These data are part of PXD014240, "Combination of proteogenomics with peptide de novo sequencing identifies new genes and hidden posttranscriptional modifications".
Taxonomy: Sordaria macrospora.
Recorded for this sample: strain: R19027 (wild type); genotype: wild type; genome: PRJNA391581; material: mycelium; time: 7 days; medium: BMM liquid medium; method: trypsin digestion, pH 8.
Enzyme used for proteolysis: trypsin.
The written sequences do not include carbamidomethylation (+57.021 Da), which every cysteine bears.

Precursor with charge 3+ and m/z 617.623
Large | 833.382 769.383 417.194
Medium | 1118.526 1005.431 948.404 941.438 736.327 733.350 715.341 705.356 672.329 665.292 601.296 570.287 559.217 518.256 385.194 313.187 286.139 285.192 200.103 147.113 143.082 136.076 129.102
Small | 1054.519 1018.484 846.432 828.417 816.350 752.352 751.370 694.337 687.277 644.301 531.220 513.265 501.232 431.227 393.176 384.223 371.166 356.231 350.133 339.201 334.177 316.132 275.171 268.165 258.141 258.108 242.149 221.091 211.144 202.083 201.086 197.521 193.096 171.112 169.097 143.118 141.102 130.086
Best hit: AAGLAEGYLGDPAM[+15.9949]NEQK
Confidence in the match: near certain
Other contenders: nothing close
Monoisotopic mass: 1849.8516 Da
Source protein: Alpha-aminoadipate reductase (SMACR_01210, A0A8S8ZNX2)
Taxon: Sordaria macrospora
Observed mass: 1849.847 Da
What each peak is: 147.113 y1 +K, 275.171 y2 +Q, 518.256 y4 +NE, 665.292 y5 +M[+15.9949], 736.327 y6 +A, 833.382 y7 +P, 417.194 y7++, 948.404 y8 +D, 1005.431 y9 +G, 143.082 b2 +AA, 200.103 b3 +G, 313.187 b4 +L, 384.223 b5 +A, 513.265 b6 +E, 570.287 b7 +G, 733.350 b8 +Y, 846.432 b9 +L, 1018.484 b11 +GD, 129.102 y1-H2O, 130.086 y1-NH3, 501.232 y4-NH3, 601.296 y5-CH4SO, 672.329 y6-CH4SO, 769.383 y7-CH4SO, 816.350 y7-NH3, 385.194 y7-CH4SO++, 1054.519 y10-CH4SO, 715.341 b8-H2O, 828.417 b9-H2O, 285.192 a4, 356.231 a5, 705.356 a8, 141.102 int PA-CO, 143.118 int GL-CO, 169.097 int PA, 171.112 int GL, 193.096 int GY-CO, 201.086 int AE, 221.091 int GY, 242.149 int AGL, 258.108 int EQ, 286.139 int LGD, 316.132 int PAM[+15.9949], 334.177 int GYL, 350.133 int EGY, 559.217 int PAM[+15.9949]NE, 687.277 int PAM[+15.9949]NEQ, 136.076 immonium Y